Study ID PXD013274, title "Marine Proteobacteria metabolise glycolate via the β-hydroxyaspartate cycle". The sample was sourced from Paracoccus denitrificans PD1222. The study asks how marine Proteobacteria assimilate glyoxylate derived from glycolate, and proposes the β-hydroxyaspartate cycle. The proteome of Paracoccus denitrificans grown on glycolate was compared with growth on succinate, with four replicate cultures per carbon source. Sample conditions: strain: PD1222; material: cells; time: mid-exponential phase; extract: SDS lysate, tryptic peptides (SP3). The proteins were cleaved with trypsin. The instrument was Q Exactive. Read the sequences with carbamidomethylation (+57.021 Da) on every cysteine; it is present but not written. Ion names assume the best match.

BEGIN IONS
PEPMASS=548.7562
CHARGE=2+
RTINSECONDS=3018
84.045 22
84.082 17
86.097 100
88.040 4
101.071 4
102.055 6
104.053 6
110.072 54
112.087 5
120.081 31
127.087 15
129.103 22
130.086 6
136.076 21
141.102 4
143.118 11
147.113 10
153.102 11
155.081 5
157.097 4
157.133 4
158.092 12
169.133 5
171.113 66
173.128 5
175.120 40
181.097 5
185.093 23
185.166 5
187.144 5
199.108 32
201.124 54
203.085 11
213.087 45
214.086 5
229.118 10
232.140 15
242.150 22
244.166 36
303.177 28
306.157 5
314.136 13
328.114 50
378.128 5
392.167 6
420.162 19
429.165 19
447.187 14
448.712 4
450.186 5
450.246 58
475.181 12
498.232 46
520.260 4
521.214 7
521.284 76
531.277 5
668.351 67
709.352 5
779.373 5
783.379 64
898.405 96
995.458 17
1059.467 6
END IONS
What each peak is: 88.040 Imm-D; 112.087 Imm-R-NH3; 120.081 Imm-F; 158.092 y1-NH3; 171.113 a2; 175.120 y1; 181.097 b2-H2O; 185.093 internal PD-CO; 199.108 b2; 213.087 internal PD; 232.140 y2; 303.177 y3; 314.136 b3; 328.114 internal PDD; 378.128 internal DDF; 429.165 b4; 450.246 y4; 475.181 internal PDDF; 498.232 y9++; 521.284 y5; 668.351 y6; 783.379 y7; 898.405 y8; 995.458 y9
Top hit: TPDDFAFAGR
P(correct): 99%
Modifications: none; Elemental formula: C49H69N13O16; Matched intensity: 60%; Bond coverage: 9 of 9; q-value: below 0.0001; Neutral mass: 1095.498 Da